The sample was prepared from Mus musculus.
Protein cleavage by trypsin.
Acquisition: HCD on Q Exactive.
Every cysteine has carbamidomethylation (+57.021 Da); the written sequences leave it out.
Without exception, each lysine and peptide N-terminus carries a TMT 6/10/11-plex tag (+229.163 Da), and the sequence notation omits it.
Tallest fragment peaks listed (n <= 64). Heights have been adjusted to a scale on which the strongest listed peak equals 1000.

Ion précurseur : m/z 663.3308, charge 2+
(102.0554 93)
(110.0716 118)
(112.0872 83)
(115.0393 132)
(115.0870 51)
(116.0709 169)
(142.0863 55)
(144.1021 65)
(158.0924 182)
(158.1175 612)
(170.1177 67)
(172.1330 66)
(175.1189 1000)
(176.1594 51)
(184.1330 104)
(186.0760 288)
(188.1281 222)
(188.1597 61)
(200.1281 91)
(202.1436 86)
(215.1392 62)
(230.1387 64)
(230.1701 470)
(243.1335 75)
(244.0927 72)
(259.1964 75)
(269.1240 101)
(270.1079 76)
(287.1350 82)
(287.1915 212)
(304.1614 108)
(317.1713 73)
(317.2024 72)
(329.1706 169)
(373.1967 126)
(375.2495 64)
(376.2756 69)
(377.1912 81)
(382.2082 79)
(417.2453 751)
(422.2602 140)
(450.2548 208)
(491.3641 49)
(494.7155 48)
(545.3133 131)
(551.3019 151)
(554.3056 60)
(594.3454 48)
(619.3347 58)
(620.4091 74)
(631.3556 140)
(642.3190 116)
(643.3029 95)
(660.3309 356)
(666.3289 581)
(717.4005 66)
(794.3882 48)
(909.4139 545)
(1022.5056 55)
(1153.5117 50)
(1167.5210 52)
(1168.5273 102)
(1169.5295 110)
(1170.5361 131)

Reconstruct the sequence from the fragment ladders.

The neutral mass of the precursor (m/z 663.3308, 2+) is 1324.647 Da.

Take water plus a proton (19.018) as the start and read the y series from the C-terminus:
y1 175.1189: +156.1011 = R
y2 304.1614: +129.0425 = E
y3 417.2453: +113.0839 = L/I
y5 660.3309: +243.0856 = maybe D + Q, or E + N, or G + W; order not shown
Subtract the last y ion from the whole peptide (MH+): 665.32 = an open gap

We read the b series from the N-terminus, starting from a proton (1.007):
b1 287.1915: +286.1842 = G with the terminal +229.16
b2 450.2548: +163.0633 = Y
b3 551.3019: +101.0471 = T
b4 666.3289: +115.0270 = D
b5 794.3882: +128.0593 = Q
b6 909.4139: +115.0257 = D
b7 1022.5056: +113.0917 = L/I
Step from the final b ion to the whole peptide (MH+ - H2O): 285.14 = maybe E + R, or V + W; order not shown

Result: GYTDQDLER, 1324.646 Da (calculated). These steps cannot tell L from I.

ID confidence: 99%
Peak labels: imm(E) at 102.0554; imm(R-NH3) at 112.0872; y1-NH3 at 158.0924; y1 at 175.1189; int(LE-CO) at 215.1392; intact tag at 230.1701; int(LE) at 243.1335; int(DQ) at 244.0927; a1 at 259.1964; y2-NH3 at 287.1350; b1 at 287.1915; y2 at 304.1614; y3 at 417.2453; a2 at 422.2602; b2 at 450.2548; b3 at 551.3019; y5-H2O at 642.3190; y5-NH3 at 643.3029; y5 at 660.3309; b4 at 666.3289; b5 at 794.3882; b6 at 909.4139; b7 at 1022.5056